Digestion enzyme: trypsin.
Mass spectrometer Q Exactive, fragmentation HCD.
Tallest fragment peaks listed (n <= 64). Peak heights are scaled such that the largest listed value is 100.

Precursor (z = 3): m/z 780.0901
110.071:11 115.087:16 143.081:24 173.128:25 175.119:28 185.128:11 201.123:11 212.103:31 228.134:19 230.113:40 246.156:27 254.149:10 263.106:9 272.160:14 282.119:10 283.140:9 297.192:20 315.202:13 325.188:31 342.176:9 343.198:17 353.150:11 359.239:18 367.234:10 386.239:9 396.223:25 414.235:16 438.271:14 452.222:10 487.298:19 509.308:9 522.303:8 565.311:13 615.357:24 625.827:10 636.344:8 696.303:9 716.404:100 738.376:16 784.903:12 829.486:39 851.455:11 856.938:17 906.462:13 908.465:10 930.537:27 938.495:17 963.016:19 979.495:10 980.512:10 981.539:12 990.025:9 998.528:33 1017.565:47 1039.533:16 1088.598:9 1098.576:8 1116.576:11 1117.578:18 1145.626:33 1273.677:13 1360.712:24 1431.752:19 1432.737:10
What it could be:
  AASIALVSGHASQGASTITQQLAR: 99%
Modified residues: none | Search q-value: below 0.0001
Fragment ions: 110.071 imm H, 115.087 a2, 143.081 b2, 173.128 int. SI-CO, 175.119 y1, 185.128 int. IA, 201.123 int. SI, 212.103 b3-H2O, 230.113 b3, 246.156 y2, 254.149 int. ASI-H2O, 272.160 int. ASI, 282.119 int. SGH, 315.202 a4, 325.188 b4-H2O, 343.198 b4, 359.239 y3, 386.239 a5, 396.223 b5-H2O, 414.235 b5, 487.298 y4, 509.308 b6-H2O, 615.357 y5, 625.827 b14++, 716.404 y6, 784.903 y15++, 829.486 y7, 856.938 y17++, 906.462 y18++, 930.537 y8, 963.016 y19++, 990.025 y20-NH3++, 998.528 y20++, 1017.565 y9, 1088.598 y10, 1145.626 y11, 1273.677 y12, 1360.712 y13, 1431.752 y14